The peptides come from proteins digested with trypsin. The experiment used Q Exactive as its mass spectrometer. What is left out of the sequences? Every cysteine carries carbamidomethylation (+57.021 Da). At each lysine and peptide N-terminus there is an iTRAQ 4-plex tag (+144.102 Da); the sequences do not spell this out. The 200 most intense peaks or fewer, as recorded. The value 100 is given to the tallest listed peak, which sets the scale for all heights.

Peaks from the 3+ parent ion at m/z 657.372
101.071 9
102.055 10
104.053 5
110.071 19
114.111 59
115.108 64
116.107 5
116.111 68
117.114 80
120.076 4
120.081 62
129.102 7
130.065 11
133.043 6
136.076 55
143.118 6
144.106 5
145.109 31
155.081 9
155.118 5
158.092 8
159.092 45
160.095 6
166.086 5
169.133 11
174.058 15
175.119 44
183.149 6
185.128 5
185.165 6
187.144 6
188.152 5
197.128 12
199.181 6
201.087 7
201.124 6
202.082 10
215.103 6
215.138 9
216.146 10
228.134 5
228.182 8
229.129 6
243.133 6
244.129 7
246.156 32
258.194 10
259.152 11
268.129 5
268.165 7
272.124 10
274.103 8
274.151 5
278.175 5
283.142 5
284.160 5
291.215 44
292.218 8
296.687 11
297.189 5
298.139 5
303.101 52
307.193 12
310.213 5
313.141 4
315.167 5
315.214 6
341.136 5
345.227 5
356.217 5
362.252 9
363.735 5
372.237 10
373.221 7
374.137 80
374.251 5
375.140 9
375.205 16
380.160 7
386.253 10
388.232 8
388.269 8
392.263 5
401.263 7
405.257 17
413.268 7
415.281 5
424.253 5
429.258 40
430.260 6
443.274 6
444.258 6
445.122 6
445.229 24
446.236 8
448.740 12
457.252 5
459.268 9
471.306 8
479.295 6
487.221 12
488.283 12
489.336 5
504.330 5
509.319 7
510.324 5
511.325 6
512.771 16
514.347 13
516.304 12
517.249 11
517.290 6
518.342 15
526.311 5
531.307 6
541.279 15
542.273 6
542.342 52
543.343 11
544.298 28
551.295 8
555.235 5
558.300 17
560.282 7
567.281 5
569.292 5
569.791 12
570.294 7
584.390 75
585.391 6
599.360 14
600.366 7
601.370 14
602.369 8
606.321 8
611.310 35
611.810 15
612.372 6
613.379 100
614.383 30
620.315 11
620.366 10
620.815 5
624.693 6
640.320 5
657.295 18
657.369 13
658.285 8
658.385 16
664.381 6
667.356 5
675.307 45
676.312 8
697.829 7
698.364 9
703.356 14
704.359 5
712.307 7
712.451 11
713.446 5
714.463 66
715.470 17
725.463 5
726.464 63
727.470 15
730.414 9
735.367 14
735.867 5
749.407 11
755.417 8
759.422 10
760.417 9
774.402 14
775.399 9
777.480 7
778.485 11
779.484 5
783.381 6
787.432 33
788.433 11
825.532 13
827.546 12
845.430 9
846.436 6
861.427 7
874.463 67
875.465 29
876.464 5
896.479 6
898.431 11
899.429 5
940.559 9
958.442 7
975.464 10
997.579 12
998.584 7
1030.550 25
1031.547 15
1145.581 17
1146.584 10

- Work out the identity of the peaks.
  102.055 → immonium E
114.111 → tag reporter
115.108 → tag reporter
116.107 → tag reporter
116.111 → tag reporter
117.114 → tag reporter
145.109 → tag ion
158.092 → y1-NH3
175.119 → y1
229.129 → y2-NH3
244.129 → internal GVS
246.156 → y2
272.124 → internal VN[Deamidated]G
274.103 → internal SGE
315.214 → b2
356.217 → internal ELL
401.263 → a3
429.258 → b3
430.260 → b3 isotope
488.283 → y4
514.347 → a4
542.342 → b4
543.343 → b4 isotope
601.370 → y5
602.369 → y5 isotope
613.379 → b5
614.383 → b5 isotope
657.369 → precursor 3+
726.464 → b6
727.470 → b6 isotope
730.414 → y6
787.432 → y7
788.433 → y7 isotope
825.532 → b7
874.463 → y8
875.465 → y8 isotope
876.464 → y8 2nd isotope
940.559 → b8
997.579 → b9
998.584 → b9 isotope
1030.550 → y10
1031.547 → y10 isotope
1145.581 → y11
1146.584 → y11 isotope

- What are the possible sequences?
  GLNIALVN[Deamidated]GVSGELLEAR 99%